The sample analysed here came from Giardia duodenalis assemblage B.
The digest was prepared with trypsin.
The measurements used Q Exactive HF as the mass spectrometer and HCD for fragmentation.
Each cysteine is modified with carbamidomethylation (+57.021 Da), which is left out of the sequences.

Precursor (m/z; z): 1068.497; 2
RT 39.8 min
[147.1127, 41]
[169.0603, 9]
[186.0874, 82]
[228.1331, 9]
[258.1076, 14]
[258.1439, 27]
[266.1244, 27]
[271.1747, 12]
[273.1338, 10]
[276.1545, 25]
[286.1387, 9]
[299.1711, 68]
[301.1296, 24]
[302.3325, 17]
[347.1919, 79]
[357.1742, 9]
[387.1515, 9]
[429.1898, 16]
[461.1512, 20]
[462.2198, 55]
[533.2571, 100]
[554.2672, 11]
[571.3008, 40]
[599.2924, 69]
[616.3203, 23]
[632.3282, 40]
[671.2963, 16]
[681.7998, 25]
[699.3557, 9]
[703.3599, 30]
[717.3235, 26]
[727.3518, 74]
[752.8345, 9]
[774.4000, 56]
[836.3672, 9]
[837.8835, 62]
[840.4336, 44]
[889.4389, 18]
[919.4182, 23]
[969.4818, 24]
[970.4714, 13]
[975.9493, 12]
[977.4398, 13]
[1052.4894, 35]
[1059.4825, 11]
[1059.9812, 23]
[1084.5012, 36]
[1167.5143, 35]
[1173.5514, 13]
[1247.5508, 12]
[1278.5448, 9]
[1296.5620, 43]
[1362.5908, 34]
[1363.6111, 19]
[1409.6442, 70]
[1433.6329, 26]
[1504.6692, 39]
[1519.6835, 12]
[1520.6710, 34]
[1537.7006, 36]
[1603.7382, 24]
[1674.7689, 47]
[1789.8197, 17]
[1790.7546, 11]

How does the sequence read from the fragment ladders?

The precursor at m/z 1068.497 with charge 2+ has a neutral mass of 2134.979 Da.

y series, C-terminal end first, starting from the mass of water plus a proton (19.018):
y1 147.1127: +128.0949 = K
y2 276.1545: +129.0418 = E
y3 347.1919: +71.0374 = A
y4 462.2198: +115.0279 = D
y5 533.2571: +71.0373 = A
y6 632.3282: +99.0711 = V
y7 703.3599: +71.0317 = A
y8 774.4000: +71.0401 = A
y10 1052.4894: +278.0894 = a gap (could be D + Y, or F + M, or M + M(+15.99), in either order)
y11 1167.5143: +115.0249 = D
y12 1296.5620: +129.0477 = E
y13 1409.6442: +113.0822 = L/I
y14 1537.7006: +128.0564 = Q
Last y ion to MH+: 598.29 = an unread stretch

Take a proton (1.007) as the start and read the b series from the N-terminus:
b2 186.0874: +185.0801 = a gap (could be A + N, or G + Q, in either order)
b3 299.1711: +113.0837 = L/I
b5 599.2924: +300.1213 = a gap (could be H + Y, or N + W, in either order)
b6 727.3518: +128.0594 = Q
b7 840.4336: +113.0818 = L/I
b8 969.4818: +129.0482 = E
b9 1084.5012: +115.0194 = D
b10 1247.5508: +163.0496 = Y
b11 1362.5908: +115.0400 = D
b12 1433.6329: +71.0421 = A
b13 1504.6692: +71.0363 = A
b14 1603.7382: +99.0690 = V
b15 1674.7689: +71.0307 = A

Partial sequence: <185.0801>L<300.1213>QLEDYDAAVADAEK. I and L are not distinguished.

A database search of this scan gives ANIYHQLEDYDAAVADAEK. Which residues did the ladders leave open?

- AN: calculated 185.080, observed 185.0801
- YH: calculated 300.122, observed 300.1213
Calculated mass 2134.981 Da; observed 2134.979 Da.

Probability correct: 0.99
Identified fragments: y5 = 533.2571, b2 = 186.0874, y3 = 347.1919, b6 = 727.3518, y13 = 1409.6442, b5 = 599.2924, b3 = 299.1711, b15^2 = 837.8835, y8 = 774.4000, y4 = 462.2198, b15 = 1674.7689, b7 = 840.4336, y12 = 1296.5620, y1 = 147.1127, a5 = 571.3008, y6 = 632.3282, b13 = 1504.6692, y14 = 1537.7006, b9 = 1084.5012, y10 = 1052.4894, y11 = 1167.5143, b11 = 1362.5908, y14-NH3 = 1520.6710, y7 = 703.3599, internal HQ = 266.1244, y2-H2O = 258.1439, b12 = 1433.6329, b12^2 = 717.3235, b11^2 = 681.7998, y2 = 276.1545, b14 = 1603.7382, b8 = 969.4818, internal YH = 301.1296, y16^2 = 919.4182, parent-NH3^2 = 1059.9812, b16 = 1789.8197, internal YHQ = 429.1898, internal DAA = 258.1076, a3 = 271.1747, y14-H2O = 1519.6835, b10 = 1247.5508, y17^2 = 975.9493, parent-H2O^2 = 1059.4825, internal YH-CO = 273.1338, internal ADAE = 387.1515, internal VAD = 286.1387, y12-H2O = 1278.5448, internal NI = 228.1331, internal DAAV = 357.1742, b13^2 = 752.8345, a6 = 699.3557, b2-NH3 = 169.0603